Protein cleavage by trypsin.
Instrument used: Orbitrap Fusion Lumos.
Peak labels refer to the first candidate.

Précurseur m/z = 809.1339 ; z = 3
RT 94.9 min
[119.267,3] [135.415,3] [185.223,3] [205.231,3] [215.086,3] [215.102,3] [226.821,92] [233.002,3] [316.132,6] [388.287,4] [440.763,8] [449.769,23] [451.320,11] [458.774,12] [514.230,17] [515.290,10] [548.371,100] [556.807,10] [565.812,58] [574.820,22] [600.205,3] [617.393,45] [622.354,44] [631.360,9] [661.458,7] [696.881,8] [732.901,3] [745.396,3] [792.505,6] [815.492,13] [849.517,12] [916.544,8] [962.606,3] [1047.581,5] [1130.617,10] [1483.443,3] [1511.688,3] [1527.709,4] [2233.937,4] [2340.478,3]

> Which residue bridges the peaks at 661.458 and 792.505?
A difference of 131.047 is observed; it matches methionine (M), residue mass 131.040.

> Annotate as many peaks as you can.
y(1)	451.320
y(2)	548.371
b(3)	617.393
y(3)	661.458
y(4)	792.505
b(5)	815.492
y(5)	849.517
b(6)	916.544
y(6)	962.606
b(7)	1047.581
b(8)-H2O	1130.617

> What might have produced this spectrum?
[+304.2071]-AQLPTTMTLMALGMLPK[+304.2071] (firm)

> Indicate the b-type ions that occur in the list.
b3, b5, b6 and b7.

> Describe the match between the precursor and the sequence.
The m/z should be 809.1341 in theory, so the error is -0.2 ppm.

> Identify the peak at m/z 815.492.
The signal at m/z 815.492 corresponds to b(5), namely the first 5 residues (AQLPT), charge 1+.

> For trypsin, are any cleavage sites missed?
Missed sites: 0.